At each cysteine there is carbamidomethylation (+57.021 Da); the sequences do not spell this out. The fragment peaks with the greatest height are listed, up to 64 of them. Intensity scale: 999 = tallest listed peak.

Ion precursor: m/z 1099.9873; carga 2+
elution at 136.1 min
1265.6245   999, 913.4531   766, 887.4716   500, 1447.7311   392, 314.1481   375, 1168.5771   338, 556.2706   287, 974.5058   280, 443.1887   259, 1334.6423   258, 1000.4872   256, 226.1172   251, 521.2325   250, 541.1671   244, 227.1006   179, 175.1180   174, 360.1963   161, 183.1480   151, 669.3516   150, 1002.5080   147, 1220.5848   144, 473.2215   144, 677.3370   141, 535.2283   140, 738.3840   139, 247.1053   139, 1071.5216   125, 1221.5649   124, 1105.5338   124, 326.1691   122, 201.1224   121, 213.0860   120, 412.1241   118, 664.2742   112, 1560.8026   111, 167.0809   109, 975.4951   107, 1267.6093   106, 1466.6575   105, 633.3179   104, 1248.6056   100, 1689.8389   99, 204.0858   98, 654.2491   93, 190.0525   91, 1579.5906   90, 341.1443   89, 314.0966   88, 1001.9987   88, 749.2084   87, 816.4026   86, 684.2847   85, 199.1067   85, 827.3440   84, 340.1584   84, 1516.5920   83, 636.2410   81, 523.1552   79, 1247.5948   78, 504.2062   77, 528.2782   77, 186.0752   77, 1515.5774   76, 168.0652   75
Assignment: S[Phospho]PFEIIS[Phospho]PPASPPEMVGQR
Match probability: 99%
Runners-up: nothing close
PTMs: phosphorylation on S1 and phosphorylation on S7
Molecular formula: C91H145N23O34P2S
Calculated mass: 2197.9520 Da
Precursor mass error: +3.6 ppm
Intensity explained: 55%
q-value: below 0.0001
Precursor neutral mass: 2197.960 Da
Residues the ladder does not order: S1-F3, I6-S7, P13-V16, G17-Q18
Assigned peaks:
167.0809: b2-98
175.1180: y1
199.1067: internal-PE-28
227.1006: internal-PE
314.1481: b3-98
360.1963: y3
412.1241: b3
443.1887: b4-98
523.1552: b4-18
541.1671: b4
556.2706: b5-98
633.3179: y12^2
636.2410: b5-18
654.2491: b5
669.3516: b6-98
816.4026: y7
913.4531: y8
1000.4872: y9
1071.5216: y10
1168.5771: y11
1248.6056: y12-17
1265.6245: y12
1334.6423: y13-98
1447.7311: y14-98
1560.8026: y15-98
1689.8389: y16-98

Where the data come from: Species listed for the study: Macaca mulatta and Rattus norvegicus. Experimental condition: material: dorsolateral prefrontal cortex; time: 25.3 years of age; age group: aged; extract: heat-stable fraction, TiO2 phosphopeptide enrichment. Proteins were proteolysed with trypsin. Analysis was carried out on Q Exactive.